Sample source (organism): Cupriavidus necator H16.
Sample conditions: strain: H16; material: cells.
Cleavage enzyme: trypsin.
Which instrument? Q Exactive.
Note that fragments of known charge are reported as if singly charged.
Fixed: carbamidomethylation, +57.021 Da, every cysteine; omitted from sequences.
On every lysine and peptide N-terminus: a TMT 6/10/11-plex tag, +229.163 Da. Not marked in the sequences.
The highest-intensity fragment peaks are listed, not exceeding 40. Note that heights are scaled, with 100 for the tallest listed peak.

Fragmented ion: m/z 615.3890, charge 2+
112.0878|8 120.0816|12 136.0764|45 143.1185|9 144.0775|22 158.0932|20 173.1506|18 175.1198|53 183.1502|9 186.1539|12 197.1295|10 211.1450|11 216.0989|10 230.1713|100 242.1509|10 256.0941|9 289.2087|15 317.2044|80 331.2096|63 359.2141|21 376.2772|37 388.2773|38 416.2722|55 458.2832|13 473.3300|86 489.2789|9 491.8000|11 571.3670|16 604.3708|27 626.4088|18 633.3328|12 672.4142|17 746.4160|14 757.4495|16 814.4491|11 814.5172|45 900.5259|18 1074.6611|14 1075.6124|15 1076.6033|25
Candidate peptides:
1. SVPIMPK (0.98)
PTMs: only the fixed ones
Theoretical neutral mass: 1228.7619 Da
Error: +1.2 ppm
Matched intensity: 48%
Bond coverage: 5 of 6
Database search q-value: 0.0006
Protein: ABC transporter substrate-binding protein (H16_A2642, Q0K8E7)
Organism: Cupriavidus necator
Neutral mass: 1228.763 Da
Termini: one end was not made by the enzyme
Residues the ladder does not order: P3-I4
Fragment ions: [(376.2772, "y1"), (473.3300, "y2"), (604.3708, "y3"), (317.2044, "b1"), (416.2722, "b2"), (626.4088, "b4"), (757.4495, "b5"), (289.2087, "a1"), (388.2773, "a2"), (183.1502, "PI-CO internal"), (197.1295, "VP internal"), (211.1450, "PI internal"), (230.1713, "intact tag")]